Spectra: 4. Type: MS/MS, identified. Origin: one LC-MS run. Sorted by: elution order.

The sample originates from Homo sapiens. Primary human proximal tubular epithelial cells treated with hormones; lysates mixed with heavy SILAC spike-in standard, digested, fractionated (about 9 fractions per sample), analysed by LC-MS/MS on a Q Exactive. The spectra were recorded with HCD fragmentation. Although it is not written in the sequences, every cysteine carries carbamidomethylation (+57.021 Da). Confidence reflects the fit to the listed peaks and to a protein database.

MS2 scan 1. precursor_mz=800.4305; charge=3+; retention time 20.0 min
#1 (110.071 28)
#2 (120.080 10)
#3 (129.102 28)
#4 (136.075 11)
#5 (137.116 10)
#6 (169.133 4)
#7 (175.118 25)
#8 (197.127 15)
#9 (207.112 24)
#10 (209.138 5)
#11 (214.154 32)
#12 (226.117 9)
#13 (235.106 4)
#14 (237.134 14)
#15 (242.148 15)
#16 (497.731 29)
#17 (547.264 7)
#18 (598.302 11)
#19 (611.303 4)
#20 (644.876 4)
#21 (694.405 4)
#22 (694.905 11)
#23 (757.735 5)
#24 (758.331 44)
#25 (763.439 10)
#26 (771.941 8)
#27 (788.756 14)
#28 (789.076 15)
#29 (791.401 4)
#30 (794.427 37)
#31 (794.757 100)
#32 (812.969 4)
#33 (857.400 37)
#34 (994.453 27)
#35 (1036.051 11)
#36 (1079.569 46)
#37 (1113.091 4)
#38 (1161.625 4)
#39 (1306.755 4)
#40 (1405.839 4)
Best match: QLSGNNIRPVVKVHVCGQTHR, 90%
Chemical formula: C101H171N37O29S
Cleavages seen: 9 of 20
Taxon: Homo sapiens
Ion assignments:
#1 (110.071 28) (imm(H))
#2 (120.080 10) (none)
#3 (129.102 28) (none)
#4 (136.075 11) (none)
#5 (137.116 10) (none)
#6 (169.133 4) (PV-CO internal)
#7 (175.118 25) (y(1))
#8 (197.127 15) (PV internal)
#9 (207.112 24) (y(3)++)
#10 (209.138 5) (VH-CO internal)
#11 (214.154 32) (a(2))
#12 (226.117 9) (none)
#13 (235.106 4) (none)
#14 (237.134 14) (VH internal)
#15 (242.148 15) (b(2))
#16 (497.731 29) (y(8)++)
#17 (547.264 7) (y(9)++)
#18 (598.302 11) (y(5))
#19 (611.303 4) (none)
#20 (644.876 4) (b(12)-H2O++)
#21 (694.405 4) (b(13)-H2O++)
#22 (694.905 11) (b(13)-NH3++)
#23 (757.735 5) (none)
#24 (758.331 44) (y(6))
#25 (763.439 10) (none)
#26 (771.941 8) (b(14)++)
#27 (788.756 14) (none)
#28 (789.076 15) (none)
#29 (791.401 4) (none)
#30 (794.427 37) (p-H2O+++)
#31 (794.757 100) (p-NH3+++)
#32 (812.969 4) (b(15)-NH3++)
#33 (857.400 37) (y(7))
#34 (994.453 27) (y(8))
#35 (1036.051 11) (y(18)++)
#36 (1079.569 46) (y(19)++)
#37 (1113.091 4) (b(20)++)
#38 (1161.625 4) (b(11)-NH3)
#39 (1306.755 4) (b(12))
#40 (1405.839 4) (none)

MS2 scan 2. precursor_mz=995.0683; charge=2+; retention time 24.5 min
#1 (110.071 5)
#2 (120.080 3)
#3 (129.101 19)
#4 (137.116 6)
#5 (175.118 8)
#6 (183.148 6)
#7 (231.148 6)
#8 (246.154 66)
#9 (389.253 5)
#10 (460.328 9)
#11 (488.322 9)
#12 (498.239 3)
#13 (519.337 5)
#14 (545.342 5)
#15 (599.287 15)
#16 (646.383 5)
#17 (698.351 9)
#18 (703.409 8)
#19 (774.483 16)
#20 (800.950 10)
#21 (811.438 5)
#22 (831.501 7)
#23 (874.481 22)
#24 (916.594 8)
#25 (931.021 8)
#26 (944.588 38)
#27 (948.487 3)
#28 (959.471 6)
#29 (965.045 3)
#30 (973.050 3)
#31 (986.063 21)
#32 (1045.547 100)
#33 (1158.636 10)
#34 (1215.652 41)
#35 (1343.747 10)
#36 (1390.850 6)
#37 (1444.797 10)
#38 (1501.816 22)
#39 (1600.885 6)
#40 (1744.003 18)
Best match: KIFVGTKGIPHLVTHDAR, 90%
Chemical formula: C91H149N27O23
Cleavages seen: 16 of 17
Taxon: Homo sapiens
Ion assignments:
#1 (110.071 5) (imm(H))
#2 (120.080 3) (imm(F))
#3 (129.101 19) (none)
#4 (137.116 6) (none)
#5 (175.118 8) (y(1))
#6 (183.148 6) (none)
#7 (231.148 6) (none)
#8 (246.154 66) (y(2))
#9 (389.253 5) (b(3))
#10 (460.328 9) (a(4))
#11 (488.322 9) (b(4))
#12 (498.239 3) (y(4))
#13 (519.337 5) (none)
#14 (545.342 5) (b(5))
#15 (599.287 15) (y(5))
#16 (646.383 5) (b(6))
#17 (698.351 9) (y(6))
#18 (703.409 8) (none)
#19 (774.483 16) (b(7))
#20 (800.950 10) (y(15)++)
#21 (811.438 5) (y(7))
#22 (831.501 7) (b(8))
#23 (874.481 22) (y(16)++)
#24 (916.594 8) (a(9))
#25 (931.021 8) (y(17)++)
#26 (944.588 38) (b(9))
#27 (948.487 3) (y(8))
#28 (959.471 6) (none)
#29 (965.045 3) (none)
#30 (973.050 3) (none)
#31 (986.063 21) (p-H2O++)
#32 (1045.547 100) (y(9))
#33 (1158.636 10) (y(10))
#34 (1215.652 41) (y(11))
#35 (1343.747 10) (y(12))
#36 (1390.850 6) (b(13))
#37 (1444.797 10) (y(13))
#38 (1501.816 22) (y(14))
#39 (1600.885 6) (y(15))
#40 (1744.003 18) (none)

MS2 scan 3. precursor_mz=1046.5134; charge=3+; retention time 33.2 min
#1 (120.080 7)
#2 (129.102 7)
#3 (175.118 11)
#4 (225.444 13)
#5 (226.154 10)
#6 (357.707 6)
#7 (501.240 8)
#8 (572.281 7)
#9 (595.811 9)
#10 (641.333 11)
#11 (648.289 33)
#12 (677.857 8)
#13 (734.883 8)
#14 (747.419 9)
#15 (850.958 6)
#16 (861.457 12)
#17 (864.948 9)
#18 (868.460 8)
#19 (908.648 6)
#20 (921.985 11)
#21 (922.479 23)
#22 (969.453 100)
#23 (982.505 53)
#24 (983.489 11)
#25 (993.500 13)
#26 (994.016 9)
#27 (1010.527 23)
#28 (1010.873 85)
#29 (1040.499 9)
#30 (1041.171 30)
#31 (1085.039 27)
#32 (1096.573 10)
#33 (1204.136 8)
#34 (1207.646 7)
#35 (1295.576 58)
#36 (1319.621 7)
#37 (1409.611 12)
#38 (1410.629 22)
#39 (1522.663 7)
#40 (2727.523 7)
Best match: IRQNEINNPKFNFLNPNDPYHAYYR, 99%
Chemical formula: C143H205N41O40
Cleavages seen: 12 of 24
Taxon: Homo sapiens
Ion assignments:
#1 (120.080 7) (imm(F))
#2 (129.102 7) (none)
#3 (175.118 11) (y(1))
#4 (225.444 13) (none)
#5 (226.154 10) (PK internal)
#6 (357.707 6) (none)
#7 (501.240 8) (y(3))
#8 (572.281 7) (y(4))
#9 (595.811 9) (b(10)-NH3++)
#10 (641.333 11) (b(5))
#11 (648.289 33) (y(10)++)
#12 (677.857 8) (b(11)++)
#13 (734.883 8) (b(12)++)
#14 (747.419 9) (PKFNFL internal)
#15 (850.958 6) (none)
#16 (861.457 12) (none)
#17 (864.948 9) (b(14)++)
#18 (868.460 8) (b(7))
#19 (908.648 6) (none)
#20 (921.985 11) (b(15)++)
#21 (922.479 23) (b(15)++ iso1)
#22 (969.453 100) (y(7))
#23 (982.505 53) (b(8))
#24 (983.489 11) (none)
#25 (993.500 13) (none)
#26 (994.016 9) (none)
#27 (1010.527 23) (none)
#28 (1010.873 85) (none)
#29 (1040.499 9) (p-H2O+++)
#30 (1041.171 30) (none)
#31 (1085.039 27) (b(18)++)
#32 (1096.573 10) (none)
#33 (1204.136 8) (none)
#34 (1207.646 7) (b(10))
#35 (1295.576 58) (y(10))
#36 (1319.621 7) (none)
#37 (1409.611 12) (y(11))
#38 (1410.629 22) (none)
#39 (1522.663 7) (none)
#40 (2727.523 7) (none)

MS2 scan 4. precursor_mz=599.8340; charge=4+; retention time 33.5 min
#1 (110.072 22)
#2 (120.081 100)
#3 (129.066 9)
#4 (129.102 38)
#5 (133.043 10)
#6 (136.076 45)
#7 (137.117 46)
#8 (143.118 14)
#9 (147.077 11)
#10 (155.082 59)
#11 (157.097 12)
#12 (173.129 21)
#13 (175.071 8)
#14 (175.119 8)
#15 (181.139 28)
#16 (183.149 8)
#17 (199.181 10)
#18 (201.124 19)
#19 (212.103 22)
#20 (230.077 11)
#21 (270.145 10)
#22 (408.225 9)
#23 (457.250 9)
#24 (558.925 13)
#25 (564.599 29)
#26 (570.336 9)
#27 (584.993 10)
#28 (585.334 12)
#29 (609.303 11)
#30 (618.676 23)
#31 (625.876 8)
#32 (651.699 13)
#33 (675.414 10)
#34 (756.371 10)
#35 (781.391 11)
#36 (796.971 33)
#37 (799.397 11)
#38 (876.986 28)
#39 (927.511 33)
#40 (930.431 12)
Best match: SSLGVVTCGSVVKLLNTRHNVR, 90%
Chemical formula: C101H178N34O31S
Cleavages seen: 8 of 21
Taxon: Homo sapiens
Ion assignments:
#1 (110.072 22) (imm(H))
#2 (120.081 100) (none)
#3 (129.066 9) (none)
#4 (129.102 38) (none)
#5 (133.043 10) (imm(C(cam)))
#6 (136.076 45) (none)
#7 (137.117 46) (none)
#8 (143.118 14) (none)
#9 (147.077 11) (a(2))
#10 (155.082 59) (none)
#11 (157.097 12) (none)
#12 (173.129 21) (none)
#13 (175.071 8) (b(2))
#14 (175.119 8) (y(1))
#15 (181.139 28) (none)
#16 (183.149 8) (none)
#17 (199.181 10) (none)
#18 (201.124 19) (none)
#19 (212.103 22) (none)
#20 (230.077 11) (none)
#21 (270.145 10) (b(3)-H2O)
#22 (408.225 9) (none)
#23 (457.250 9) (none)
#24 (558.925 13) (none)
#25 (564.599 29) (none)
#26 (570.336 9) (none)
#27 (584.993 10) (y(15)+++)
#28 (585.334 12) (none)
#29 (609.303 11) (none)
#30 (618.676 23) (y(16)+++)
#31 (625.876 8) (y(10)++)
#32 (651.699 13) (y(17)+++)
#33 (675.414 10) (y(11)++)
#34 (756.371 10) (none)
#35 (781.391 11) (none)
#36 (796.971 33) (y(14)++)
#37 (799.397 11) (none)
#38 (876.986 28) (y(15)++)
#39 (927.511 33) (y(16)++)
#40 (930.431 12) (b(10)-H2O)